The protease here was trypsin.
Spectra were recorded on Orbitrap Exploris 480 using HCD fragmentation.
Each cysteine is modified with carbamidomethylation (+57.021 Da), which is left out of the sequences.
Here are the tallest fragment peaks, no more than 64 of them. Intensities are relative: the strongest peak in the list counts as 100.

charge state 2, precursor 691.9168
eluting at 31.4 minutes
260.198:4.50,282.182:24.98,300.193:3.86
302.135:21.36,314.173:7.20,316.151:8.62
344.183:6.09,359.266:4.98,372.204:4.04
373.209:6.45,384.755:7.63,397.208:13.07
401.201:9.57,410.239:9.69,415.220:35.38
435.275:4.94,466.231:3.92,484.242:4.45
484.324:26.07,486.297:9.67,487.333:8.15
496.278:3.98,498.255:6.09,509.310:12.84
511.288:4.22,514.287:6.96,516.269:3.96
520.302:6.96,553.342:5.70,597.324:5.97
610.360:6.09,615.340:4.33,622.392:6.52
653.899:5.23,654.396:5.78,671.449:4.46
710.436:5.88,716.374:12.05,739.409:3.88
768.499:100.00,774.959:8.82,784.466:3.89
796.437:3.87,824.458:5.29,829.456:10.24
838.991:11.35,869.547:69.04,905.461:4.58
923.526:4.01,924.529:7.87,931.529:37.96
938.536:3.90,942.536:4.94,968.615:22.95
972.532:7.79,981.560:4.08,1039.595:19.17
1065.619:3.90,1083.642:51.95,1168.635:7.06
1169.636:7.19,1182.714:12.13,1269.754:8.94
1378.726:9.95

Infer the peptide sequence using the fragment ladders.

The 2+ precursor at m/z 691.9168 corresponds to a neutral mass of 1381.819 Da.

y-ion ladder, read starting at the C-terminus, from H2O plus a proton (19.018):
y2 260.198: +241.180 = possibly K + L/I (order not shown)
y3 359.266: +99.068 = V
y4 487.333: +128.067 = Q
y6 671.449: +184.116 = possibly A + L/I (order not shown)
y7 768.499: +97.050 = P
y8 869.547: +101.048 = T
y9 968.615: +99.068 = V
y10 1083.642: +115.027 = D
y11 1182.714: +99.072 = V
y12 1269.754: +87.040 = S
Last y -> MH+ (whole peptide): 113.07 = L/I

b series | from N-terminus | start H+ (1.007):
b 300.193: +299.186 = a gap of unknown composition
b 415.220: +115.027 = D
b 514.287: +99.067 = V
b 615.340: +101.053 = T

So far the sequence reads LSVDVTP<184.116>QV<241.180>, with masses in place of the unread parts. Leu and Ile weigh the same, so both are written L.

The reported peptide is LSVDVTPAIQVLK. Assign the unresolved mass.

Gap 184.116 -> AI (184.121)
Gap 241.180 -> LK (241.179)
Peptide mass: 1381.818 Da (calculated).

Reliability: secure, 99%
Annotation: 260.198: y(2), 359.266: y(3), 487.333: y(4), 671.449: y(6), 768.499: y(7), 384.755: y(7)++, 869.547: y(8), 435.275: y(8)++, 968.615: y(9), 1083.642: y(10), 1182.714: y(11), 1269.754: y(12), 300.193: b(3), 415.220: b(4), 514.287: b(5), 615.340: b(6), 282.182: b(3)-H2O, 397.208: b(4)-H2O, 496.278: b(5)-H2O, 597.324: b(6)-H2O, 486.297: a(5), 302.135: internal SVD, 314.173: internal VDV, 316.151: internal DVT, 410.239: internal PAIQ, 509.310: internal PAIQV, 622.392: internal PAIQVL